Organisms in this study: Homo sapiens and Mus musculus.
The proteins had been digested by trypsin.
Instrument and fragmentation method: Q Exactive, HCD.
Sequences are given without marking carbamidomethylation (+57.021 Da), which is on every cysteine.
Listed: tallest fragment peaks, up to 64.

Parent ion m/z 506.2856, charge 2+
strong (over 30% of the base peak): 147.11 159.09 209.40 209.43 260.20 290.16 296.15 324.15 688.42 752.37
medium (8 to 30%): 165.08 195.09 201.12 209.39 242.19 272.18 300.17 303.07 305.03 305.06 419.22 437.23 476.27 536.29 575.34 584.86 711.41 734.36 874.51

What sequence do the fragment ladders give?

Since the precursor at m/z 506.2856 has charge 2+, its neutral mass is 1010.557 Da.

We read the y series from the C-terminus, starting from water plus a proton (19.018):
y1 147.11: +128.09 = K
y2 260.20: +113.09 = L/I
y4 476.27: +216.07 = tentatively D + T, or E + S, order unknown
y5 575.34: +99.07 = V
y6 688.42: +113.08 = L/I
y7 874.51: +186.09 = W
Subtract the last y ion from the whole peptide (MH+): 137.05 = H

The b-ion series, read from the N-terminus, with a start of 1.007 (one proton):
b2 324.15: +323.14 = tentatively H + W, order unknown
b3 437.23: +113.08 = L/I
b? 752.37: +315.14 = tentatively E + W, order unknown
Going from the last b ion to the whole peptide (MH+ minus water): 241.18 = tentatively K + L/I, order unknown

These singly charged ions give only part of the sequence: HWLV[gap 216.07]LK. L = Leu or Ile.

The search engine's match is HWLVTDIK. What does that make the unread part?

TD accounts for the 216.07 gap (calc. 216.075).
Peptide mass: 1010.555 Da (calculated).

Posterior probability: 0.99
Peak identities:
m/z 147.11: y1
m/z 324.15: b2
m/z 260.20: y2
m/z 296.15: a2
m/z 159.09: imm(W)
m/z 688.42: y6
m/z 752.37: b6
m/z 874.51: y7
m/z 437.23: b3
m/z 419.22: b3-H2O
m/z 272.18: int(WL-CO)
m/z 476.27: y4
m/z 300.17: int(WL)
m/z 242.19: y2-H2O
m/z 201.12: int(VT)
m/z 734.36: b6-H2O
m/z 575.34: y5